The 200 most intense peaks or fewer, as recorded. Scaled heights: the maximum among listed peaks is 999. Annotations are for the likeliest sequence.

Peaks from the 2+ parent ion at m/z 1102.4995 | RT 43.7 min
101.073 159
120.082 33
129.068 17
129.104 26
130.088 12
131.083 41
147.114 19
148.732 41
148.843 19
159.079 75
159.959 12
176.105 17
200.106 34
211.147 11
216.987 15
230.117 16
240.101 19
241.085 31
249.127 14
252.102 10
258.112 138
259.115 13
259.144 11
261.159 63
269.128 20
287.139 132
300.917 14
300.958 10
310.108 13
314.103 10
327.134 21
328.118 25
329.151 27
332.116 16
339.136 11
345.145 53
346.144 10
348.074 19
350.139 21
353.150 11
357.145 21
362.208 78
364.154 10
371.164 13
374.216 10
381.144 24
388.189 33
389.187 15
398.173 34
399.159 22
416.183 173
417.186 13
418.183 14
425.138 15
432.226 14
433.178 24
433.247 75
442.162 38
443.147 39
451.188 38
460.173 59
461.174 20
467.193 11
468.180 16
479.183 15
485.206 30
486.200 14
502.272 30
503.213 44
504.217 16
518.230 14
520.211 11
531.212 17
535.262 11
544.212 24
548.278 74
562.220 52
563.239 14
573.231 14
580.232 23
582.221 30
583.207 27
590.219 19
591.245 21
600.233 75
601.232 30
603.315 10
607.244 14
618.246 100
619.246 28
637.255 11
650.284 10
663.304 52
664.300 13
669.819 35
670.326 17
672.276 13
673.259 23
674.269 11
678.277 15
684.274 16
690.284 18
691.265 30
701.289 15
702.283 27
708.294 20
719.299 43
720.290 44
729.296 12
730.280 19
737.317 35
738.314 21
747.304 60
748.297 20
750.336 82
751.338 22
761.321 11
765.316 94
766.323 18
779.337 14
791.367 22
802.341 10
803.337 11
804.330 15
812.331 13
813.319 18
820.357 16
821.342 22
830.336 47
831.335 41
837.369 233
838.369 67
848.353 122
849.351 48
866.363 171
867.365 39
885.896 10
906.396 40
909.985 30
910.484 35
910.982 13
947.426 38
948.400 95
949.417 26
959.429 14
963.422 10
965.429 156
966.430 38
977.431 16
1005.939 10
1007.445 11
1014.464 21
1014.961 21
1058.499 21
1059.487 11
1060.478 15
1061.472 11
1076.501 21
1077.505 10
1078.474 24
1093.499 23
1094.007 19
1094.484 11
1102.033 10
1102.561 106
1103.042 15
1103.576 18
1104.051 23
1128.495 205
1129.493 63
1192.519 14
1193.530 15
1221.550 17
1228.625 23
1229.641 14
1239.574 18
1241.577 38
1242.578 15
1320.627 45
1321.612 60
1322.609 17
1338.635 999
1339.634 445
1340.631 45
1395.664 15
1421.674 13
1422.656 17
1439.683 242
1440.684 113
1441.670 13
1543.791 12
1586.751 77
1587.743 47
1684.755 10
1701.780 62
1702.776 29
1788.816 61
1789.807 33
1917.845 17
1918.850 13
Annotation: 101.073 imm Q | 120.082 imm F | 129.104 y1-H2O | 130.088 y1-NH3 | 131.083 a2 | 147.114 y1 | 159.079 b2 | 200.106 int AQ | 211.147 int PL | 230.117 int QE-CO | 240.101 int QE-H2O | 249.127 int FT | 258.112 int QE | 259.115 int QE isotope | 259.144 a3 | 261.159 y2 | 269.128 b3-H2O | 287.139 b3 | 327.134 int QES-H2O | 329.151 int AQE | 345.145 int QES | 346.144 int DFT-H2O | 350.139 int SDF | 362.208 y3 | 364.154 int DFT | 388.189 a4 | 398.173 b4-H2O | 399.159 b4-NH3 | 416.183 b4 | 417.186 b4 isotope | 433.247 y4 | 451.188 int SDFT | 460.173 int QESD | 461.174 int QESD isotope | 479.183 int ESDF | 485.206 b5-H2O | 502.272 int PLYQ | 503.213 b5 | 504.217 b5 isotope | 548.278 y5 | 600.233 b6-H2O | 601.232 b6-H2O isotope | 618.246 b6 | 619.246 b6 isotope | 663.304 y6 | 669.819 y12++ | 670.326 y12++ isotope | 737.317 a7 | 738.314 a7 isotope | 747.304 b7-H2O | 750.336 y7 | 751.338 y7 isotope | 765.316 b7 | 766.323 b7 isotope | 837.369 y8 | 838.369 a8 | 848.353 b8-H2O | 849.351 b8-H2O isotope | 866.363 b8 | 867.365 b8 isotope | 947.426 y9-H2O | 948.400 y9-NH3 | 959.429 y17++ | 963.422 b9 | 965.429 y9 | 966.430 y9 isotope | 1014.464 y18-H2O++ | 1014.961 y18-H2O++ isotope | 1058.499 b10-H2O | 1076.501 b10 | 1077.505 b10 isotope | 1093.499 precursor-H2O++ | 1094.007 precursor-H2O++ isotope | 1128.495 y10 | 1129.493 y10 isotope | 1221.550 b11-H2O | 1239.574 b11 | 1241.577 y11 | 1242.578 y11 isotope | 1320.627 y12-H2O | 1321.612 y12-NH3 | 1322.609 y12-NH3 isotope | 1338.635 y12 | 1339.634 y12 isotope | 1340.631 y12 2nd isotope | 1421.674 y13-H2O | 1422.656 y13-NH3 | 1439.683 y13 | 1440.684 y13 isotope | 1586.751 y14 | 1587.743 y14 isotope | 1684.755 y15-NH3 | 1701.780 y15 | 1702.776 y15 isotope | 1788.816 y16 | 1789.807 y16 isotope | 1917.845 y17 | 1918.850 y17 isotope
Peptide candidates:
- SAQESDFTPLYQSSDDATNK	confident, 99%
Precursor error: +13.2 ppm
Matched intensity: 76%
Backbone bonds with an ion: 18 of 19
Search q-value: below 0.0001
Precursor neutral mass: 2202.984 Da
Order not shown by the fragments: S1-A2

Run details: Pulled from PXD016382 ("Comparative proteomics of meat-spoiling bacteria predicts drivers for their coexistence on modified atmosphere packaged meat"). Sample details: material: bacterial cells; medium: meat simulation medium; time: exponential growth phase. Peptides were produced with trypsin as the protease. Data were collected with HCD fragmentation on Q Exactive HF-X.